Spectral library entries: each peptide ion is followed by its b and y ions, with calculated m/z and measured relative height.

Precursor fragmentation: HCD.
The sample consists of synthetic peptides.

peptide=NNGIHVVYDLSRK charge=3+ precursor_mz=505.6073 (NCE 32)
147.113 : 8% y1,
229.093 : 24% b2,
252.169 : 42% y4^2,
268.632 : 1% b5^2,
286.115 : 7% b3,
303.214 : 2% y2,
309.682 : 10% y5^2,
318.167 : 7% b6^2,
390.246 : 53% y3,
391.214 : 22% y6^2,
440.748 : 7% y7^2,
503.330 : 67% y4,
536.258 : 15% b5,
558.812 : 80% y9^2,
615.354 : 13% y10^2,
618.357 : 72% y5,
635.326 : 19% b6,
643.864 : 52% y11^2,
700.886 : 34% y12^2,
734.394 : 12% b7,
781.420 : 100% y6,
880.489 : 75% y7,
979.557 : 40% y8,
1012.485 : 3% b9,
1116.616 : 9% y9

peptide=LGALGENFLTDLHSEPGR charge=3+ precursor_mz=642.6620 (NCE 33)
171.113 : 100% b2,
175.119 : 37% y1,
242.150 : 97% b3,
329.193 : 63% y3,
341.667 : 9% y6^2,
355.234 : 5% b4,
398.209 : 5% y7^2,
458.236 : 12% y4,
506.246 : 13% y9^2,
541.298 : 3% b6,
545.268 : 47% y5,
562.788 : 13% y10^2,
655.341 : 19% b7,
682.327 : 34% y6,
693.344 : 6% y12^2,
786.376 : 14% y14^2,
795.411 : 22% y7,
802.409 : 6% b8,
910.438 : 15% y8,
915.493 : 23% b9,
1011.485 : 30% y9,
1124.569 : 17% y10

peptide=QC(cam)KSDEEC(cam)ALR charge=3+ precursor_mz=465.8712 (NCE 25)
175.119 : 20% y1,
260.139 : 18% y4^2,
288.203 : 25% y2,
310.129 : 2% b5^2,
324.660 : 2% y5^2,
359.240 : 61% y3,
374.650 : 3% b6^2,
439.171 : 6% b7^2,
519.271 : 100% y4,
554.259 : 16% y9^2,
634.274 : 14% y10^2,
648.313 : 29% y5,
748.293 : 3% b6,
777.356 : 8% y6,
877.336 : 3% b7

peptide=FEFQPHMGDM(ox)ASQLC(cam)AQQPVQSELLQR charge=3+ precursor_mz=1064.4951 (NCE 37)
175.119 : 13% y1,
277.118 : 20% b2,
303.178 : 8% y2,
416.262 : 9% y3,
424.187 : 5% b3,
529.346 : 13% y4,
552.245 : 3% b4,
658.388 : 5% y5,
745.420 : 19% y6,
786.357 : 7% b6,
873.479 : 16% y7,
972.547 : 9% y8,
1069.600 : 100% y9,
1197.659 : 14% y10,
1236.481 : 3% b10,
1325.717 : 7% y11,
1396.754 : 8% y12,
1522.609 : 3% b13,
1556.785 : 7% y13,
1669.869 : 2% y14

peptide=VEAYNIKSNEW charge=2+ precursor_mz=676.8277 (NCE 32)
205.097 : 22% y1,
229.118 : 100% b2,
300.155 : 37% b3,
334.140 : 2% y2,
448.183 : 1% y3,
463.219 : 3% b4,
510.261 : 1% b9^2,
535.215 : 1% y4,
577.262 : 4% b5,
627.293 : 1% y10^2,
663.310 : 38% y5,
690.346 : 4% b6,
776.394 : 15% y6,
818.441 : 1% b7,
890.437 : 19% y7,
905.473 : 2% b8,
1019.516 : 2% b9,
1053.500 : 12% y8,
1124.537 : 16% y9,
1148.558 : 4% b10,
1253.580 : 3% y10

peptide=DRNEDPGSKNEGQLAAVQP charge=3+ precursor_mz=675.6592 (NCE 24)
116.071 : 68% y1,
244.129 : 13% y2,
515.221 : 5% b4,
621.771 : 3% b11^2,
630.248 : 46% b5,
714.311 : 16% b13^2,
770.853 : 19% b14^2,
806.372 : 29% b15^2,
841.890 : 94% b16^2,
877.421 : 8% y17^2,
891.424 : 60% b17^2,
955.454 : 100% b18^2,
955.472 : 100% y18^2

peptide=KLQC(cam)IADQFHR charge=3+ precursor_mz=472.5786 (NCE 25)
156.593 : 8% y2^2,
175.119 : 72% y1,
230.127 : 10% y3^2,
242.186 : 18% b2,
294.156 : 36% y4^2,
312.178 : 50% y2,
322.183 : 15% b5^2,
351.670 : 35% y5^2,
357.702 : 16% b6^2,
370.245 : 28% b3,
387.188 : 38% y6^2,
415.215 : 9% b7^2,
459.246 : 93% y3,
523.745 : 39% y8^2,
530.276 : 79% b4,
587.305 : 66% y4,
587.775 : 18% y9^2,
643.360 : 53% b5,
644.317 : 66% y10^2,
702.332 : 100% y5,
714.397 : 25% b6,
773.369 : 70% y6,
829.424 : 40% b7,
957.482 : 13% b8,
1046.484 : 12% y8